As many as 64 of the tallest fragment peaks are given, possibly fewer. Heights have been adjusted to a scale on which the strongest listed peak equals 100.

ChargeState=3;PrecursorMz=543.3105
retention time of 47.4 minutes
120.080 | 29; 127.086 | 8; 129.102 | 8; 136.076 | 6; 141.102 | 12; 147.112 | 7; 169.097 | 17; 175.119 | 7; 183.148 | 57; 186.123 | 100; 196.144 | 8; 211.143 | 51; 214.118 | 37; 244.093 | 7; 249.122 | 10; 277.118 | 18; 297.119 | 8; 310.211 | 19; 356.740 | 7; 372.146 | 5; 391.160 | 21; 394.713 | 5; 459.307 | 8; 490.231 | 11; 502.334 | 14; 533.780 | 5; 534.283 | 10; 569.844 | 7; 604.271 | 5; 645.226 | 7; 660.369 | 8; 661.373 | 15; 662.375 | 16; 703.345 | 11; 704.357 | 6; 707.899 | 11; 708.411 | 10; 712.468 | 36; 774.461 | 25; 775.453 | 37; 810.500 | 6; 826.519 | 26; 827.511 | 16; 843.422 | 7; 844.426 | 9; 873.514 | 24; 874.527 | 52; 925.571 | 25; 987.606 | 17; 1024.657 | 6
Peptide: NVFENVVNPILNKK
Confidence: almost certain, 99%
Lower-ranked matches: n/a
Error: +0.2 ppm
Explained intensity: 41%
Backbone bonds with an ion: 8 of 13
Taxon: Caenorhabditis elegans
Precursor neutral mass: 1626.910 Da
Residues whose order the peaks leave open: N1-V2, F3-E4, P9-I10, L11-K13
Assignments: 120.080 (immonium F), 129.102 (y1-H2O), 147.112 (y1), 186.123 (a2), 214.118 (b2), 356.740 (y6^2), 391.160 (int FEN), 490.231 (b4), 502.334 (y4), 569.844 (y10^2), 604.271 (b5), 703.345 (b6), 707.899 (y12^2), 712.468 (y6), 826.519 (y7), 925.571 (y8), 1024.657 (y9)

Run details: organism=Caenorhabditis elegans. Sample details: material: embryos; treatment: heat stress (26 °C); extract: GFP-Trap immunoprecipitation. Proteins were cut into peptides with trypsin. Run on Orbitrap Exploris 480, fragmented with HCD.